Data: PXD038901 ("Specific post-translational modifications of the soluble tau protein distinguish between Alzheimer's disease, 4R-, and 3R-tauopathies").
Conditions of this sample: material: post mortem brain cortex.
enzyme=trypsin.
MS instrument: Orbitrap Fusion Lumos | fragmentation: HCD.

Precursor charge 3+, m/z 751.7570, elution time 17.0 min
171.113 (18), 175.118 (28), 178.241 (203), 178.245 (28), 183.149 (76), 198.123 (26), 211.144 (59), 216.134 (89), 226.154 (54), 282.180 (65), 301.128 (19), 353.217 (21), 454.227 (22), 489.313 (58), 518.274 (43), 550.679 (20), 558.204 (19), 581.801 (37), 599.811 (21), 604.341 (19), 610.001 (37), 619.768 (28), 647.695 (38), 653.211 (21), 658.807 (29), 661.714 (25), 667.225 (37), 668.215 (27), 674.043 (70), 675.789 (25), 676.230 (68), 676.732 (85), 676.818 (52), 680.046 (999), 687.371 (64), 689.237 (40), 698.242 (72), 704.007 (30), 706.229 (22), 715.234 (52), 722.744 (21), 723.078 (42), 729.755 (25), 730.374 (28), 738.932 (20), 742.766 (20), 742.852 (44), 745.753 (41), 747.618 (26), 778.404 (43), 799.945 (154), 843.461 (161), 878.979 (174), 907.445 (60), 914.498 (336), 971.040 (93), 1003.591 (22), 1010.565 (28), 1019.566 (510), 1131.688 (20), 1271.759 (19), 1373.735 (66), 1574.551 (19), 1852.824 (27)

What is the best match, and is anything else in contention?
SKPLAASPKPAGLKESSDKVSR
ID confidence: secure

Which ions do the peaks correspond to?
171.11 int(GL); 175.12 y_1; 183.15 int(PL-CO); 198.12 b_2-H2O; 211.14 int(PL); 216.13 b_2; 226.15 int(KP); 282.18 int(PLA); 353.22 int(PLAA); 454.23 y_8++; 489.31 y_4; 518.27 y_9++; 604.34 y_5; 647.70 y_19+++; 680.05 y_20+++; 687.37 y_13++; 722.74 y_21+++; 723.08 y_21+++ M+1; 745.75 precursor-H2O+++; 778.40 y_7; 799.95 y_15++; 843.46 y_16++; 878.98 y_17++; 907.45 y_8; 914.50 y_18++; 971.04 y_19++; 1010.57 y_20-H2O++; 1019.57 y_20++; 1373.74 y_13